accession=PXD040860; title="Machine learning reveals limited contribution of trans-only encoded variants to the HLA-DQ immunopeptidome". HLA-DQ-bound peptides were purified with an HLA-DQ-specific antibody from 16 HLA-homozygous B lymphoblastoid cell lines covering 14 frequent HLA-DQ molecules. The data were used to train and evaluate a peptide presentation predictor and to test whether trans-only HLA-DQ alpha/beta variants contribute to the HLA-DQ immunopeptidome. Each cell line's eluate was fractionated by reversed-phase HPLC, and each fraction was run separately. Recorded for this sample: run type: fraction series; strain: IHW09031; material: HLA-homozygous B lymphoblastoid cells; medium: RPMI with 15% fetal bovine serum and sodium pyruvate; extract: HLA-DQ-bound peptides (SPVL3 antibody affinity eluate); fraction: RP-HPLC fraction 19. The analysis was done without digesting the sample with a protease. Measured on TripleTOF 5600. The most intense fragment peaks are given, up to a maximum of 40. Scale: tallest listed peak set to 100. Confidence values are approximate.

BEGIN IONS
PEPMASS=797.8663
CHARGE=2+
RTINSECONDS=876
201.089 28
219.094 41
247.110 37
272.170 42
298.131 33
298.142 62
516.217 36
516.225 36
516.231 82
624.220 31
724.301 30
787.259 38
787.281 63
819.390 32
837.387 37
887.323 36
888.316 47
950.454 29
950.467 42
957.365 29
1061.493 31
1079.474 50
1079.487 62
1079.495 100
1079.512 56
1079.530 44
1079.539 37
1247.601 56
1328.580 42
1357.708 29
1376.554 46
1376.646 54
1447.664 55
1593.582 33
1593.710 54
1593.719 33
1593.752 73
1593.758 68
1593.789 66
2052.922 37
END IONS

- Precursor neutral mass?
  Multiplying (m/z − 1.00728) by 2 gives a neutral mass of 1593.718 Da.

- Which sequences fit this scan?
    SPGESEHLLEPAEAE - 99%

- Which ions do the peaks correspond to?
  201.089 is y2-H2O+ | 219.094 is y2+ | 298.142 is EPA internal | 516.231 is y5+ | 724.301 is b7+ | 819.390 is b8-H2O+ | 837.387 is b8+ | 950.454 is b9+ | 1061.493 is b10-H2O+ | 1079.495 is b10+ | 1247.601 is b12+ | 1376.646 is b13+ | 1447.664 is b14+

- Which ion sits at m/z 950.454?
  Ion b9+ is the peak at m/z 950.454: the first 9 residues (SPGESEHLL), charge 1+.

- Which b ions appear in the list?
  b7, b8, b9, b10, b12, b13 and b14.

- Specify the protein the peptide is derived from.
  Tumor necrosis factor receptor superfamily member 10B (TNFRSF10B, O14763), residues 304 to 318.

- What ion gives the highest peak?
  What appears at m/z 1079.495 is b10+, namely the first 10 residues (SPGESEHLLE), charge 1+.